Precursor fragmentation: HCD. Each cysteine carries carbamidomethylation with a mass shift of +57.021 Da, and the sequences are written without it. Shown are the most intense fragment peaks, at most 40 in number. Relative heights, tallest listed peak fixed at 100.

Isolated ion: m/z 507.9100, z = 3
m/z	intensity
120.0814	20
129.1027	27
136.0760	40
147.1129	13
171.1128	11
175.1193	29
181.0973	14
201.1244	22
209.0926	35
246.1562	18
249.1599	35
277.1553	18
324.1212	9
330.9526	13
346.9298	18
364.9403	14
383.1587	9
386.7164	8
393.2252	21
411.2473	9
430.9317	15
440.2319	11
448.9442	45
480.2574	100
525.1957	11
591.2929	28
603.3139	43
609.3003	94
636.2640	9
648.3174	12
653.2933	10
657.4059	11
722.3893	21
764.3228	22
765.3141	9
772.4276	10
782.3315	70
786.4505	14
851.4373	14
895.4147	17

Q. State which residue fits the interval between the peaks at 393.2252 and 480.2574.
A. gap=87.0322; residue=serine (S); residue mass=87.0320

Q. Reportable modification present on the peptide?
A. No, none.

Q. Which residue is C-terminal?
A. Arginine (R)

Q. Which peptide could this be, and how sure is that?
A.
  EPDSNKEIESFAR | 0.99

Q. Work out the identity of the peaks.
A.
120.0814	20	imm. F
129.1027	27	?
136.0760	40	?
147.1129	13	?
171.1128	11	?
175.1193	29	y1
181.0973	14	?
201.1244	22	?
209.0926	35	b2-H2O
246.1562	18	y2
249.1599	35	?
277.1553	18	?
324.1212	9	b3-H2O
330.9526	13	?
346.9298	18	?
364.9403	14	?
383.1587	9	?
386.7164	8	?
393.2252	21	y3
411.2473	9	?
430.9317	15	?
440.2319	11	?
448.9442	45	?
480.2574	100	y4
525.1957	11	b5-H2O
591.2929	28	y5-H2O
603.3139	43	?
609.3003	94	y5
636.2640	9	?
648.3174	12	y11++
653.2933	10	b6-H2O
657.4059	11	?
722.3893	21	y6
764.3228	22	?
765.3141	9	?
772.4276	10	?
782.3315	70	b7-H2O
786.4505	14	?
851.4373	14	?
895.4147	17	b8-H2O

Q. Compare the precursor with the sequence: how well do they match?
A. By calculation the m/z is 507.9108, which means an error of -1.7 ppm.

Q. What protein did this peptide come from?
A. Glutathione peroxidase 7 (GPX7, Q96SL4), residues 93 to 105.

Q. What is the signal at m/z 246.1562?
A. The m/z 246.1562 peak is y2, meaning the last 2 residues (AR), charge 1+.